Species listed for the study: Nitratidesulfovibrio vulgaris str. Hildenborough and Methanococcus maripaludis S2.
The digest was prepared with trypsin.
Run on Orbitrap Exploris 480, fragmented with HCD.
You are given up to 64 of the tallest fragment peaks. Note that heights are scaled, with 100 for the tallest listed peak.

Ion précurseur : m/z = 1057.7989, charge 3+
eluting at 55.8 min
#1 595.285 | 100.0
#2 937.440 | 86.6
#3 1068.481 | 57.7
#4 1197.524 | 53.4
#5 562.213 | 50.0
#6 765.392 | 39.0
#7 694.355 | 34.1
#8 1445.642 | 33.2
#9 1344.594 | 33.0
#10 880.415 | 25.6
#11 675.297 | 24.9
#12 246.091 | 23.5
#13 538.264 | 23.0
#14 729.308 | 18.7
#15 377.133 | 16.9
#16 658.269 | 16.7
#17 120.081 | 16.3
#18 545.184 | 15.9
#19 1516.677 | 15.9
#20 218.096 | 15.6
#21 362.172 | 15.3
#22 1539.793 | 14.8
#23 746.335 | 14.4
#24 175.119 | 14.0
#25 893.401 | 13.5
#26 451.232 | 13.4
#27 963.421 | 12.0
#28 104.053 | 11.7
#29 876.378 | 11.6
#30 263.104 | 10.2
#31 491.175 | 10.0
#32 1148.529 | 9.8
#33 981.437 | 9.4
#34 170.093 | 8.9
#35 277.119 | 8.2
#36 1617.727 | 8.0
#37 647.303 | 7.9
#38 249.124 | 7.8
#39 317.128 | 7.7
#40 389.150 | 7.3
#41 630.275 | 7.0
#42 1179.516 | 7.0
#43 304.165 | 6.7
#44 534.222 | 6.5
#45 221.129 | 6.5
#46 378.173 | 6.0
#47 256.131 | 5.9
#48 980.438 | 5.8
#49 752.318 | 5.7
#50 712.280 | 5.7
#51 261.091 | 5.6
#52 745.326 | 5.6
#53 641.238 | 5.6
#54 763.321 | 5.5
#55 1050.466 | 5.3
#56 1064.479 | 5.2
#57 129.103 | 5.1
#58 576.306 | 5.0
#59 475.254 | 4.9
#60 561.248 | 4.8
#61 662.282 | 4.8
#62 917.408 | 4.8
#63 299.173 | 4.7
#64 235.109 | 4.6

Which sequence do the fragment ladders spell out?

With a charge of 3+, the precursor at m/z 1057.7989 amounts to 3170.375 Da as a neutral molecule.

Reading from the C-terminal end, the y series starts at water plus a proton (19.018):
y1 175.119: +156.101 = R
y2 304.165: +129.046 = E
y3 451.232: +147.067 = F
y4 538.264: +87.032 = S
y5 595.285: +57.021 = G
y6 694.355: +99.070 = V
y7 765.392: +71.037 = A
y8 880.415: +115.023 = D
y9 937.440: +57.025 = G
y10 1068.481: +131.041 = M
y11 1197.524: +129.043 = E
y12 1344.594: +147.070 = F
y13 1445.642: +101.048 = T
y14 1516.677: +71.035 = A
y15 1617.727: +101.050 = T
Spacing between the final y ion and MH+: 1553.66 = unidentified residues

b ladder (N-terminus first), start = proton (1.007):
b2 246.091: +245.084 = a gap, perhaps M + N
b3 377.133: +131.042 = M
b4 491.175: +114.042 = N
b5 562.213: +71.038 = A
b6 675.297: +113.084 = L/I
b7 746.335: +71.038 = A
b8 893.401: +147.066 = F
b9 980.438: +87.037 = S

Between the cleavages of b 980.438 and y 1617.727, by the precursor mass: 574.22 = unidentified residues

The steps fix <gap 245.084>MNALAFS<gap 574.22>TATFEMGDAVGSFER, where a mass stands for residues that they leave open. Any L could be I.

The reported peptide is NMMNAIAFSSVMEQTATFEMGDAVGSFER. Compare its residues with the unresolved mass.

- NM: calculated 245.083, observed 245.084
- SVMEQ: calculated 574.242, observed 574.22
Total: 3170.382 Da calculated, 3170.375 Da from the precursor.

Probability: 90%
Peak identities: 175.119 y1, 304.165 y2, 451.232 y3, 538.264 y4, 595.285 y5, 694.355 y6, 765.392 y7, 880.415 y8, 937.440 y9, 1068.481 y10, 1197.524 y11, 1344.594 y12, 1445.642 y13, 1516.677 y14, 1617.727 y15, 246.091 b2, 377.133 b3, 491.175 b4, 562.213 b5, 675.297 b6, 746.335 b7, 893.401 b8, 980.438 b9, 1050.466 y10-H2O, 1179.516 y11-H2O, 545.184 b5-NH3, 658.269 b6-NH3, 729.308 b7-NH3, 876.378 b8-NH3, 1148.529 b11-H2O, 218.096 a2, 647.303 a6, 221.129 TF-CO internal, 235.109 FS internal, 249.124 TF internal, 261.091 ME internal, 277.119 FE internal, 299.173 NAI internal, 317.128 MNA internal, 389.150 MEQ internal, 104.053 imm M, 120.081 imm F
Another precursor seems to contribute: DFVITPEMIGLTFGIYNGK, charge 2, m/z 1058.06; its peaks: 263.104 b2, 362.172 b3, 475.254 b4, 576.306 b5, 1539.793 y14